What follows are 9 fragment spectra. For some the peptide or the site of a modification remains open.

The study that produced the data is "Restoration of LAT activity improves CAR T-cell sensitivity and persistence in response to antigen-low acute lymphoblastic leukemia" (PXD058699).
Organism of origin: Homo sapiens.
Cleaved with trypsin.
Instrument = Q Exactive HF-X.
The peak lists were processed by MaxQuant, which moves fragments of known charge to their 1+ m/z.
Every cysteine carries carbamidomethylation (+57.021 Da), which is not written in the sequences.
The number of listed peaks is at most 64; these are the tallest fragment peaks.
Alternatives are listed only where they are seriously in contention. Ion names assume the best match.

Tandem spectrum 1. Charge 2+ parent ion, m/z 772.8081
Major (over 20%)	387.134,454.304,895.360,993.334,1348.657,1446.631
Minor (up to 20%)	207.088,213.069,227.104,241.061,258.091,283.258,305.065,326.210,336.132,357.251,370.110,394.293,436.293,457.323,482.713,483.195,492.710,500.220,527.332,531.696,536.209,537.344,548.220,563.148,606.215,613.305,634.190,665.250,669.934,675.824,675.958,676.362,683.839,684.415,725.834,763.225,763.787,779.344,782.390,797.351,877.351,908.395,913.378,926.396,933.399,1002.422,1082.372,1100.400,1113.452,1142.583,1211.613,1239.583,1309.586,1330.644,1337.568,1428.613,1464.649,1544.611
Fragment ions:
357.251,y3 +PLK
454.304,y4 +P
782.390,y6 +FT[Phospho]
305.065,b2 +HS[Phospho]
563.148,b4 +EE
634.190,b5 +A
763.225,b6 +E
436.293,y4-H2O
537.344,y5-H3PO4
684.415,y6-H3PO4
1142.583,y10-H3PO4
1309.586,y11-H3PO4
207.088,b2-H3PO4
336.132,b3-H3PO4
536.209,b5-H3PO4
665.250,b6-H3PO4
993.334,b8-H3PO4
1544.611,precursor
Candidate: HS[Phospho]EEAEFT[Phospho]PPLK, probability 99%
Backbone bonds with an ion: 6 of 11

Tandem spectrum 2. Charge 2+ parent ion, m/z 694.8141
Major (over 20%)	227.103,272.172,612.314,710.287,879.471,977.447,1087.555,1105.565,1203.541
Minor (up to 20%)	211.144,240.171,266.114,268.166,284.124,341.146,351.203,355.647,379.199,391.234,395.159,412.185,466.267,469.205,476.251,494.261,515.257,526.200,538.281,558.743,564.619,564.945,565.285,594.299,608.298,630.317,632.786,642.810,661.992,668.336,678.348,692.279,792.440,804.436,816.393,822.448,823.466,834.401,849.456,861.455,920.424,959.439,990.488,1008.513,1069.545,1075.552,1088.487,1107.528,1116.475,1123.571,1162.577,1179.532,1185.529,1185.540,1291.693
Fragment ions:
272.172,y2 +PR
526.200,y4 +SS[Phospho]
710.287,y6 +PS
355.647,y6++
920.424,y8 +PL
977.447,y9 +G
1203.541,y11 +PE
412.185,b4
469.205,b5 +G
515.257,y5-H3PO4
612.314,y6-H3PO4
692.279,y6-H2O
822.448,y8-H3PO4
879.471,y9-H3PO4
959.439,y9-H2O
1008.513,y10-H3PO4
1088.487,y10-H2O
1105.565,y11-H3PO4
1185.529,y11-H2O
266.114,b3-NH3
395.159,b4-NH3
211.144,internal-PL
227.103,internal-PE
268.166,internal-GPL
284.124,internal-PEG
494.261,internal-PEGPL
Candidate: GQPEGPLPSSS[Phospho]PR, probability 90%; else GQPEGPLPSS[Phospho]SPR, probability 5%
Backbone bonds with an ion: 6 of 12

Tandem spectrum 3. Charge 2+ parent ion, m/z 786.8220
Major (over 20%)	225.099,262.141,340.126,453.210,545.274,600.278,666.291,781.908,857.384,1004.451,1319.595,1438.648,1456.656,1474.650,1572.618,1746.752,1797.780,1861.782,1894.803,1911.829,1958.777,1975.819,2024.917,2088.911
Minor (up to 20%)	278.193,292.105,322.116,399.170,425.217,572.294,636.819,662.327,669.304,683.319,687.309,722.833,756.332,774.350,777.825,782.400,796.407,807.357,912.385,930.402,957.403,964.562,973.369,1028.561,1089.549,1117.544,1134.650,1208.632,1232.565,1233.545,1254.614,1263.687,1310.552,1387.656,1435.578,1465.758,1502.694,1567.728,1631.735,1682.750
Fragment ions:
262.141,y2 +DK
545.274,y4 +PW
973.369,y8
1435.578,y12
225.099,b2 +HS
340.126,b3 +D
453.210,b4 +L
600.278,b5 +F
687.309,b6 +S
774.350,b7 +S
322.116,b3-H2O
669.304,b6-H2O
756.332,b7-H2O
930.402,b9-H3PO4
425.217,a4
777.825,precursor-H2O++
399.170,internal-PWD
Candidate: HSDLFSSSS[Phospho]PWDK, probability 70%; else HSDLFSSS[Phospho]SPWDK, probability 25%

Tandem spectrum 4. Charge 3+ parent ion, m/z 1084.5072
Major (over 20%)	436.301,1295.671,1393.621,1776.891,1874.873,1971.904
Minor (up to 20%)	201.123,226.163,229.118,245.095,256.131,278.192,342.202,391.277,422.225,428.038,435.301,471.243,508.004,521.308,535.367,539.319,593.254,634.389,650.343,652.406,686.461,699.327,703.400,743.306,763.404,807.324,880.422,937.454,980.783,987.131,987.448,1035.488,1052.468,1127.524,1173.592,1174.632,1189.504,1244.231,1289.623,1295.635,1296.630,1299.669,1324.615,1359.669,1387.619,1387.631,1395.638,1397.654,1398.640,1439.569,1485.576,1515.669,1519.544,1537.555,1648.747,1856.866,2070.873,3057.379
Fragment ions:
422.225,y4
703.400,y7 +PLA
1393.621,y13
1648.747,y16 +PSA
539.319,b6
652.406,b7 +I
1359.669,b14
1052.468,y10-H2O
1295.635,y13-H3PO4
521.308,b6-H2O
634.389,b7-H2O
256.131,internal-TGP
1296.630,y13-H3PO4 isotope
Candidate: ATGPVLISTADFEGPM[Oxidation]PSAPPEAES[Phospho]PLASTSK, probability 90%
Backbone bonds with an ion: 7 of 31

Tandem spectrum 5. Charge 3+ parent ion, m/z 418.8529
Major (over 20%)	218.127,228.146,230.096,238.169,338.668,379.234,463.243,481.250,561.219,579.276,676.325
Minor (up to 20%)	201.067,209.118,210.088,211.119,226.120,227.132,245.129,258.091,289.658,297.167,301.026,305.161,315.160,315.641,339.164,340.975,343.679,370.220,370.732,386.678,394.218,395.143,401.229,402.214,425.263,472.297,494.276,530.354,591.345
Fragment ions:
579.276,y4
676.325,y5 +P
338.668,y5++
228.146,b2 +AR
395.143,b3 +S[Phospho]
305.161,y2-NH3
401.229,y3-H2O
402.214,y3-NH3
211.119,b2-NH3
297.167,b3-H3PO4
394.218,b4-H3PO4
481.250,b5-H3PO4
561.219,b5-H2O
289.658,b6-H3PO4++
230.096,internal-PC-CO
245.129,internal-PF
258.091,internal-PC
Candidate: ARS[Phospho]PSPCPFR, probability 98%
Backbone bonds with an ion: 4 of 9

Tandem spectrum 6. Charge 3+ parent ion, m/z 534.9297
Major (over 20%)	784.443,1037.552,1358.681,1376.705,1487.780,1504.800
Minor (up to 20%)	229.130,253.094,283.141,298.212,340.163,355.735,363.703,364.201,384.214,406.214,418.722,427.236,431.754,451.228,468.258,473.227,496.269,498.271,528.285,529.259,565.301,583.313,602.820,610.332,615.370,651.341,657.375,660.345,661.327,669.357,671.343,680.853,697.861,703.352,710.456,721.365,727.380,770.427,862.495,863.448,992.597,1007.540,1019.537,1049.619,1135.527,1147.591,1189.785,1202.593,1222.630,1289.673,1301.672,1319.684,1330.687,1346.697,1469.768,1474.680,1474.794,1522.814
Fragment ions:
784.443,y6
1135.527,y9 +PSS[Phospho]
473.227,y12+++ +PGQ
1474.680,y13 +G
468.258,b5
384.214,y6-NH3++
427.236,y7-H3PO4++
1037.552,y9-H3PO4
583.313,y10-H3PO4++
1222.630,y11-H3PO4
1319.684,y12-H3PO4
660.345,y12-H3PO4++
1376.705,y13-H3PO4
451.228,b5-NH3
721.365,b8-H3PO4
1330.687,b13-H3PO4
529.259,precursor-NH3+++
283.141,internal-PGQ
340.163,internal-GPGQ
610.332,internal-PQRLD
Candidate: KGPGQPSS[Phospho]PQRLDR, probability 98%
Backbone bonds with an ion: 4 of 13

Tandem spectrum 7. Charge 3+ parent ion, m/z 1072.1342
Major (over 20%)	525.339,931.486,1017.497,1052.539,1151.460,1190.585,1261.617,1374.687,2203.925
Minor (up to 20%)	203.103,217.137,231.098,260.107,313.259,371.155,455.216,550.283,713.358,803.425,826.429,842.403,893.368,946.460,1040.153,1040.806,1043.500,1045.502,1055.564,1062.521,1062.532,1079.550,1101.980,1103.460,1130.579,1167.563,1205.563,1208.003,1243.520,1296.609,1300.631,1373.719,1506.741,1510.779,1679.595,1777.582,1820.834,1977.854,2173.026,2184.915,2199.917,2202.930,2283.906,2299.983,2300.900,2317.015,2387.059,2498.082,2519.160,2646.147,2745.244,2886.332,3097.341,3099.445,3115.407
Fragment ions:
713.358,y6
842.403,y7 +E
1052.539,y9 +PL
1167.563,y10 +D
1296.609,y11 +E
1506.741,y13 +PI
1043.500,y19++
2173.026,y20 +S
231.098,b2 +TE
2886.332,y27-H3PO4
371.155,b4-H3PO4
1820.834,b18-H3PO4
203.103,a2
Candidate: TEAS[Phospho]PESM[Oxidation]LSPSHGSNPIEDPLEAETQHK, probability 80%; else TEASPESM[Oxidation]LS[Phospho]PSHGSNPIEDPLEAETQHK, probability 5%

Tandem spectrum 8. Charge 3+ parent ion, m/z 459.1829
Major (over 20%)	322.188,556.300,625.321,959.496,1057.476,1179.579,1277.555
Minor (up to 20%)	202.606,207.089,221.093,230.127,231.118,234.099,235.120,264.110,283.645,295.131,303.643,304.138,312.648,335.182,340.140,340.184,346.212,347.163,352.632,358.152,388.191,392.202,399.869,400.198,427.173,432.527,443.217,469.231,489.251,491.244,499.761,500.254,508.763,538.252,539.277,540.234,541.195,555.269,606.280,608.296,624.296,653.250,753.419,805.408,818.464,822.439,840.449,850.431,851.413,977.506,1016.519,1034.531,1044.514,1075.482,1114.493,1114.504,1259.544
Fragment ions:
322.188,y2 +FR
230.127,y3++ +H
556.300,y4 +P
221.093,b2 +YG
358.152,b3 +H
653.250,b5 +S[Phospho]K
539.277,y4-NH3
625.321,y5-H3PO4
753.419,y6-H3PO4
1057.476,y8-H3PO4
1114.493,y9-H3PO4
340.140,b3-H2O
427.173,b4-H3PO4
555.269,b5-H3PO4
235.120,internal-PH
Candidate: YGHS[Phospho]KS[Phospho]PHFR, probability 99%
Backbone bonds with an ion: 6 of 9

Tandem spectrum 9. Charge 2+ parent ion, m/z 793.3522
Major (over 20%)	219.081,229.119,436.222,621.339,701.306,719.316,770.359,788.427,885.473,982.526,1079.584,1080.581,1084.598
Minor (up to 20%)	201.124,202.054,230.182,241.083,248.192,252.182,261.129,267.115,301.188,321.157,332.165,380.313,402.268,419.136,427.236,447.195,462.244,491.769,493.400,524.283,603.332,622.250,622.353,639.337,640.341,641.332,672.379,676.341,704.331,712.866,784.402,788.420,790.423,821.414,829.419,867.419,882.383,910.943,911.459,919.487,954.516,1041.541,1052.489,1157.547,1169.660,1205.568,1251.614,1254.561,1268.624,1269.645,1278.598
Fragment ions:
301.188,y3 +PGK
719.316,y7
882.383,y8 +Y
1052.489,y10 +GI
219.081,b2 +AM[Oxidation]
332.165,b3 +L
447.195,b4 +D
704.331,b7 +SGI
427.236,y5-H3PO4
524.283,y6-H3PO4
621.339,y7-H3PO4
701.306,y7-H2O
784.402,y8-H3PO4
954.516,y10-H3PO4
1041.541,y11-H3PO4
1269.645,y13-H3PO4
676.341,a7
419.136,internal-PPGS[Phospho]
Candidate: AM[Oxidation]LDSGIYPPGS[Phospho]PGK, probability 99%
Backbone bonds with an ion: 7 of 14